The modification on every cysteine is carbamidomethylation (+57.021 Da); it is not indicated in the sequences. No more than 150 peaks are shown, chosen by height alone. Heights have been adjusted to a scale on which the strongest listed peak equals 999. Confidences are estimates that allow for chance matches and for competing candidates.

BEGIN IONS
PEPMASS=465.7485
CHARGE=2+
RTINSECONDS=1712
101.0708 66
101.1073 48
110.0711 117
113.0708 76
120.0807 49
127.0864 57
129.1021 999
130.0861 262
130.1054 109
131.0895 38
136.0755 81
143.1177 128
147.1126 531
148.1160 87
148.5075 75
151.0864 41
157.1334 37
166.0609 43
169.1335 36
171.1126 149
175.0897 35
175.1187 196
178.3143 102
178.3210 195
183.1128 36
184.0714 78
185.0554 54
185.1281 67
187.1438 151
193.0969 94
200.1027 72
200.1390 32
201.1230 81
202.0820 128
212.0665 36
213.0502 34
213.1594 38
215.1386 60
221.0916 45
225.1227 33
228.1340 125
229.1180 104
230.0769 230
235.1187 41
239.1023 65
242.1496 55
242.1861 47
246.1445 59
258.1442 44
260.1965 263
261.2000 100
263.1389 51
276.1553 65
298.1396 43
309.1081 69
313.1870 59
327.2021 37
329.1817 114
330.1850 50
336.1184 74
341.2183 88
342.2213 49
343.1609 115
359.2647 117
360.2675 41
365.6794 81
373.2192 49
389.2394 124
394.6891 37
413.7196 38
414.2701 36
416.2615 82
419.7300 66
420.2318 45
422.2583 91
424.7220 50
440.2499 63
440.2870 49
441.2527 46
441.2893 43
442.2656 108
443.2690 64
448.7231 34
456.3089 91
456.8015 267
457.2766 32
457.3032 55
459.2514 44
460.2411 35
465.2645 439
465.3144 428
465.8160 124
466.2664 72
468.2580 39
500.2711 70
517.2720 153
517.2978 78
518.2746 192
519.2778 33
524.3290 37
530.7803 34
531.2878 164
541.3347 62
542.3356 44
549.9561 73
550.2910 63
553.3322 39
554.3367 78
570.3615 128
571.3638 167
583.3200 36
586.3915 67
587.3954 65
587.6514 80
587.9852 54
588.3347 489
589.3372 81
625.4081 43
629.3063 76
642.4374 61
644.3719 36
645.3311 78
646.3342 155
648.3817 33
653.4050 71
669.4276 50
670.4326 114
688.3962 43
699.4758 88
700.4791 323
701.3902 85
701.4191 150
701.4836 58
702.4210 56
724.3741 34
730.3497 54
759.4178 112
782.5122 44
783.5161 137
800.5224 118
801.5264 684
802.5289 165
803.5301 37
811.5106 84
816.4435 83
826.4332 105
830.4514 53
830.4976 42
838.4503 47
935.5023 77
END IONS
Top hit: NDLAQLEK
How sure: 99%
Alternatives: none
Modifications: none | Molecular formula: C39H67N11O15 | Calculated mass: 929.4818 Da | Intensity explained: 26% | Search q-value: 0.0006
Matched peaks: 129.1021 [y1-H2O], 147.1126 [y1], 588.3347 [y5], 130.0861 [y1-NH3], 230.0769 [b2], 701.4191 [y6], 202.0820 [a2], 389.2394 [y3], 343.1609 [b3], 130.1054 [y1-H2O isotope], 148.1160 [y1 isotope], 816.4435 [y7], 589.3372 [y5 isotope], 517.2978 [y4], 500.2711 [y4-NH3], 101.0708 [imm Q], 276.1553 [y2], 702.4210 [y6 isotope], 101.1073 [imm K], 258.1442 [y2-H2O], 131.0895 [y1-NH3 isotope], 212.0665 [b2-H2O], 213.0502 [b2-NH3]
Likely also present: KTLNIVLK (2+, m/z 464.81): 260.1965 [y2], 359.2647 [y3], 457.2766 [b4], 570.3615 [b5], 586.3915 [y5], 669.4276 [b6], 699.4758 [y6], 782.5122 [b7], 800.5224 [y7]

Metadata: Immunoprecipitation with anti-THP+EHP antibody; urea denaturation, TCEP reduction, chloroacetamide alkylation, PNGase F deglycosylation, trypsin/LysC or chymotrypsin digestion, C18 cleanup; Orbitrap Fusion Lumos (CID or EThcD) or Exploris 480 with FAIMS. Experimental condition: organism: Homo sapiens; method: Orbitrap Fusion Lumos, trypsin digest, EThcD. The sample was digested using trypsin. Frag. method: HCD.